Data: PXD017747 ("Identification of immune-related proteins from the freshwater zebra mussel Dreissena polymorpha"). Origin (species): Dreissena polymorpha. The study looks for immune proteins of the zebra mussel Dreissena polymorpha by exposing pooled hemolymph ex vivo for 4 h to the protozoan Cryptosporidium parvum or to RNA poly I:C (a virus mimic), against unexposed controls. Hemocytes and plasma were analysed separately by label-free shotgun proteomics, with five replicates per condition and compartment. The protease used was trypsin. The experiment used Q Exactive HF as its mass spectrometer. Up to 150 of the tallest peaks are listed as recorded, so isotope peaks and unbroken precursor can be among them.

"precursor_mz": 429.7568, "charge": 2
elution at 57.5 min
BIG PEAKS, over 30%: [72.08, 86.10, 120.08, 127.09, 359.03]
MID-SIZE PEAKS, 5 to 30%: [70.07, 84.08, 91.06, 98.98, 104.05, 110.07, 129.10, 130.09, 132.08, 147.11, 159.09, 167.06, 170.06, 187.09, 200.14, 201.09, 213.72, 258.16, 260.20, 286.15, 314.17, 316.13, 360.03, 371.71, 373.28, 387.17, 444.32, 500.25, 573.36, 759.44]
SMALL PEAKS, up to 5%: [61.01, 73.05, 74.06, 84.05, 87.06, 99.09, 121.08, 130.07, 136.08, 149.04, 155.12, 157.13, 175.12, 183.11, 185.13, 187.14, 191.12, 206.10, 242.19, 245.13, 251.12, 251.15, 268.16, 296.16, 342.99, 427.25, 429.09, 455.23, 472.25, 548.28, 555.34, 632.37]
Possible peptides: {"VWEALIK": "near certain"}
Modifications: none; Chemical formula: C42H67N9O10; Precursor error: -2.4 ppm; Intensity explained: 49%; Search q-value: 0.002; Species: Dreissena polymorpha; Measured neutral mass: 857.499 Da; Order taken from the database: none
Ion assignments: {"72.08": "V immonium", "84.05": "E-H2O immonium", "84.08": "K-NH3 immonium", "86.10": "L/I immonium", "129.10": "y(1)-H2O", "130.09": "y(1)-NH3", "147.11": "y(1)", "159.09": "W immonium", "242.19": "y(2)-H2O", "258.16": "a(2)", "260.20": "y(2)", "286.15": "b(2)", "296.16": "EAL-H2O internal", "314.17": "EAL internal", "371.71": "y(6)-NH3^2+", "373.28": "y(3)", "387.17": "WEA internal", "444.32": "y(4)", "500.25": "WEAL internal", "555.34": "y(5)-H2O", "573.36": "y(5)", "759.44": "y(6)"}